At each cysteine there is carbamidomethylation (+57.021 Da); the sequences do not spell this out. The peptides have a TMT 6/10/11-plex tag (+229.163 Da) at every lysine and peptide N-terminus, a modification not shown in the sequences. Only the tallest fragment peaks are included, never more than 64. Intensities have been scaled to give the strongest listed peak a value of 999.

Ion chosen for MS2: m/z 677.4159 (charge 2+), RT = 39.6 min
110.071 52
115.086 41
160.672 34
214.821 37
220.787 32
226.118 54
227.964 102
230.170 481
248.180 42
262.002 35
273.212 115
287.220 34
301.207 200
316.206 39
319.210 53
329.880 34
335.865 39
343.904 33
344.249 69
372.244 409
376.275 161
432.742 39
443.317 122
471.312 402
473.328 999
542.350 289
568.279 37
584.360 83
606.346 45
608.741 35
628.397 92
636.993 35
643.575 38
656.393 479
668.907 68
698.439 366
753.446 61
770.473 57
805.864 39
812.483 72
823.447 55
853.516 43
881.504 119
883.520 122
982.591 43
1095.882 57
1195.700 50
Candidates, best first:
- AAVANPQPK | 99%
PTMs: only the fixed ones
Theoretical neutral mass: 1352.8182 Da
From protein: acetyl-CoA C-acyltransferase (Mtpbeta, O77466)
Taxon: Drosophila melanogaster
Specificity: one end was not made by the enzyme
Residues the ladder does not order: none
Annotation:
| m/z | ion |
|---|---|
| 226.118 | int. PQ |
| 230.170 | intact tag |
| 273.212 | a(1) |
| 301.207 | b(1) |
| 344.249 | a(2) |
| 372.244 | b(2) |
| 376.275 | y(1) |
| 443.317 | a(3) |
| 471.312 | b(3) |
| 473.328 | y(2) |
| 542.350 | b(4) |
| 584.360 | y(3)-NH3 |
| 628.397 | a(5) |
| 656.393 | b(5) |
| 668.907 | precursor-NH3++ |
| 698.439 | y(4) |
| 753.446 | b(6) |
| 812.483 | y(5) |
| 881.504 | b(7) |
| 883.520 | y(6) |
| 982.591 | y(7) |

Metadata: Organism: Drosophila melanogaster. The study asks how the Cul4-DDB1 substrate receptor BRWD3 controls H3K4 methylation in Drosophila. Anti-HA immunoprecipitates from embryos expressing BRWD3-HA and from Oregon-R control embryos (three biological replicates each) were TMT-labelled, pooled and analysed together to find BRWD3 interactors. Conditions of this sample: material: embryos; time: 18-24 h after egg laying; extract: anti-HA immunoprecipitation; mixed conditions: BRWD3-HA IP and Oregon-R control IP, 3 replicates each. The peptides result from digestion with trypsin. Precursors were fragmented using HCD; instrument: Orbitrap Fusion.